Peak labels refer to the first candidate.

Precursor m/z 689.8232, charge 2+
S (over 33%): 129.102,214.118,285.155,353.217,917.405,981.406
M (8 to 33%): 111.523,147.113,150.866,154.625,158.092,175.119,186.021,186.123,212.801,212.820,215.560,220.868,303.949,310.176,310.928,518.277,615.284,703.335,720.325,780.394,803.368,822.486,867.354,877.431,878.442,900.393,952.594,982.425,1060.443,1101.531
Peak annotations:
147.113 → y1 +K
310.176 → y2 +Y
518.277 → y4 +AH
720.325 → y6 +SD
867.354 → y7 +M[Oxidation]
981.406 → y8 +N
214.118 → b2 +VN
285.155 → b3 +A
129.102 → y1-H2O
615.284 → y5-H2O
803.368 → y7-CH4SO
917.405 → y8-CH4SO
1101.531 → y10-CH4SO
186.123 → a2
Best hit: VNAINM[Oxidation]SDAHYK
Chance of being right: 0.99
Modifications: oxidation on M6; Formula: C58H91N17O20S; Mass error: -2.1 ppm; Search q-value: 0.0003; Source protein: Nebulin (Neb, A0A571BF58); Protein positions: 1525-1536; Protein's organism: Mus musculus; Order taken from the database: V1-N2, S7-D8, A9-H10

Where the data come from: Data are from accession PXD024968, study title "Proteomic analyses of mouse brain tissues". The sample was obtained from Mus musculus. For digestion, trypsin was used. Mass spectrometer: Q Exactive HF. Fragmentation method: HCD.